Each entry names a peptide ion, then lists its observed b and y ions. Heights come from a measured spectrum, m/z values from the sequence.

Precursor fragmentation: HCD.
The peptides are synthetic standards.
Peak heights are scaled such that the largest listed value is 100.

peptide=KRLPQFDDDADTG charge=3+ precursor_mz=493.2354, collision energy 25
177.087	16	y2+
443.251	3	b7++
500.764	4	b8++
558.278	17	b9++
593.796	23	b10++
651.310	100	b11++
701.833	4	b12++

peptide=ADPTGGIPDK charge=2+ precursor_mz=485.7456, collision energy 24
187.071	6	b2+
359.193	5	y3+
392.714	100	y8++
450.227	2	y9++
529.298	1	y5+
586.320	7	y6+
612.299	1	b7+
687.367	5	y7+
784.420	13	y8+

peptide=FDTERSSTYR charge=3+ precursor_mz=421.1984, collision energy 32
175.119	21	y1+
263.103	4	b2+
325.151	1	b5++
338.182	4	y2+
385.201	13	y6++
439.230	4	y3+
449.723	9	y7++
500.246	84	y8++
526.262	7	y4+
557.760	100	y9++
613.294	16	y5+

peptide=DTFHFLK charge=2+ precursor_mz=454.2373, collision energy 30
147.113	89	y1+
217.082	36	b2+
260.197	27	y2+
272.666	16	y4++
346.200	44	y5++
396.724	54	y6++
407.265	71	y3+
501.209	51	b4+
544.324	96	y4+
648.278	59	b5+
691.393	100	y5+
761.362	20	b6+
792.440	7	y6+

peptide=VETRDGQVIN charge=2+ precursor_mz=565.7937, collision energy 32
133.061	39	y1+
229.118	10	b2+
246.145	19	y2+
393.691	14	b7++
443.225	5	b8++
486.267	3	b4+
601.294	4	b5+
658.315	3	b6+
786.374	69	b7+
885.442	100	b8+
902.469	8	y8+
998.527	25	b9+
1031.512	2	y9+